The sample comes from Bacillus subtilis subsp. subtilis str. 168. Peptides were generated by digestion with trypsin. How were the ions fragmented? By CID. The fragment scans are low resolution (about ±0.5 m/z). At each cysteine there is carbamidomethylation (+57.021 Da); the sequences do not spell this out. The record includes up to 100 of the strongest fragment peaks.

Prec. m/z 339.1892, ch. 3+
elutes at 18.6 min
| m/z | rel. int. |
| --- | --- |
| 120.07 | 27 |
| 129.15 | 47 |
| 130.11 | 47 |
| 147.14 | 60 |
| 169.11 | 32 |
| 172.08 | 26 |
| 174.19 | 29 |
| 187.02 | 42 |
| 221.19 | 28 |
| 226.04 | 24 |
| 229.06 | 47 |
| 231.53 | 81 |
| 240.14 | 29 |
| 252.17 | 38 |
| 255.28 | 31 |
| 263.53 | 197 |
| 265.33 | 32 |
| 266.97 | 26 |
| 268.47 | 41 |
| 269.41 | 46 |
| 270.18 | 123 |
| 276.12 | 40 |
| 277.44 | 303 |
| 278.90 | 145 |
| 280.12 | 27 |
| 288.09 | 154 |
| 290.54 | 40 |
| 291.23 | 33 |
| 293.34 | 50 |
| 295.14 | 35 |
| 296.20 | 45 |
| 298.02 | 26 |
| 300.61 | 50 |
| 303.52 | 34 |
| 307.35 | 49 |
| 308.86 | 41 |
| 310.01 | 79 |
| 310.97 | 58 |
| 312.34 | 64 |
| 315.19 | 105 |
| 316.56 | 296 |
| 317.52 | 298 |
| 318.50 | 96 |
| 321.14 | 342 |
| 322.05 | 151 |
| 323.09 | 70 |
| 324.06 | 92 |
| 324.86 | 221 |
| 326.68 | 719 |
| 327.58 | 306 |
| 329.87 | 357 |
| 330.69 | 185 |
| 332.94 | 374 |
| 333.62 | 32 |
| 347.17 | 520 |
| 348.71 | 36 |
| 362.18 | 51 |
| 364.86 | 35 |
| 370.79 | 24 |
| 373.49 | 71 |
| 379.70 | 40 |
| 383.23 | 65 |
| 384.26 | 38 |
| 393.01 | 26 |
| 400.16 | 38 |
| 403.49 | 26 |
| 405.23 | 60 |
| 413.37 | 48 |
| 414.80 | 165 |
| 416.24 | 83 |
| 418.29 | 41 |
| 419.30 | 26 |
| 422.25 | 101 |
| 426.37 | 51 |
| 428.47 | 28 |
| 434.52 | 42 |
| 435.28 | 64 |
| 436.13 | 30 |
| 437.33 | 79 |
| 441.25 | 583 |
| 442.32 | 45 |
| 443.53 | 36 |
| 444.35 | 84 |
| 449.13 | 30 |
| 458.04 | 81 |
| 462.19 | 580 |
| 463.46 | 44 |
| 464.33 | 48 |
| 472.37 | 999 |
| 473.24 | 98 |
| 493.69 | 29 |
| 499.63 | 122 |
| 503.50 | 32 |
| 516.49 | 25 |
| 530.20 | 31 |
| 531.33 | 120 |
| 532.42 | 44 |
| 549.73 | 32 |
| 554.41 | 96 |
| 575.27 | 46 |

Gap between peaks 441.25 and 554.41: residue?
Observed difference: 113.16. Matching residue: leucine or isoleucine (L/I). Residue mass: 113.08.

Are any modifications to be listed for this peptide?
The answer is no.

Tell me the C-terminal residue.
Lysine, K.

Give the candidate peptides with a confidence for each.
RLGNLDAEK
Match probability: 0.99
Runners-up: none

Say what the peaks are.
147.14 y1; 231.53 y4²⁺; 270.18 b2; 276.12 y2; 277.44 b5²⁺; 288.09 y5²⁺; 347.17 y3; 441.25 b4; 442.32 b4 iso1; 462.19 y4; 554.41 b5; 575.27 y5

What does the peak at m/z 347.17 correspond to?
The ion observed at m/z 347.17 is y3. It represents the last 3 residues (AEK), charge 1+.

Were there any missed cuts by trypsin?
1 left uncut: after R1.

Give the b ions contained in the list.
b2, b4 and b5.

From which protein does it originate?
Fumarate hydratase class II (fumC, P07343), residues 60 to 68.